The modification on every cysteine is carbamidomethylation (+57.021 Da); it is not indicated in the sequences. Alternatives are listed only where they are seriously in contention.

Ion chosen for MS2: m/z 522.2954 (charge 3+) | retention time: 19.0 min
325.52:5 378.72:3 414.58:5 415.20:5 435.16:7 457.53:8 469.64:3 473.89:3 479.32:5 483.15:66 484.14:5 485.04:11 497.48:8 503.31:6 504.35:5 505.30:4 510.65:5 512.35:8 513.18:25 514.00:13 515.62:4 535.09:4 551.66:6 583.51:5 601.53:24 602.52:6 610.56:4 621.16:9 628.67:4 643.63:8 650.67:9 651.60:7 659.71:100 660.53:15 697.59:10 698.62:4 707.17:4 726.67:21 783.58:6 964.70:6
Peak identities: 325.52 y3, 483.15 y10 2+, 485.04 y14 3+, 497.48 y5, 535.09 b10 2+, 551.66 y11 2+, 583.51 b5-H2O, 601.53 b5, 602.52 b5 isotope, 610.56 y6, 621.16 b12 2+, 650.67 y13-H2O 2+, 659.71 y13 2+, 697.59 y7, 707.17 b14 2+, 726.67 y14 2+, 964.70 y10
Likeliest peptide: IK[Label:13C(6)]SEHPGLSIGDTAK[Label:13C(6)], almost certain, 99%
PTMs: a heavy SILAC label on K2 and a heavy SILAC label on K15
Formula: C55[13C]12H113N19O23
Monoisotopic mass: 1563.8659 Da
Error: -1.0 ppm
Matched intensity: 66%
Bonds covered: 9 of 14
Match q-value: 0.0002
From protein: High mobility group protein B2 (HMGB2, P26583)
Protein positions: 113-127
Species: Homo sapiens
Measured neutral mass: 1563.864 Da

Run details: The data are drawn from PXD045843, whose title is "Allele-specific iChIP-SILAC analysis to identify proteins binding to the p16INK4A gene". Sample origin: Homo sapiens. Sample conditions: strain: HCT116; material: cells; treatment: anti-FLAG immunoprecipitation (iChIP of p16INK4A locus). The peptides come from proteins digested with trypsin. For these measurements the instrument was LTQ Orbitrap Velos and fragmentation was done by CID. Expect fragment mass errors of up to 0.5 m/z.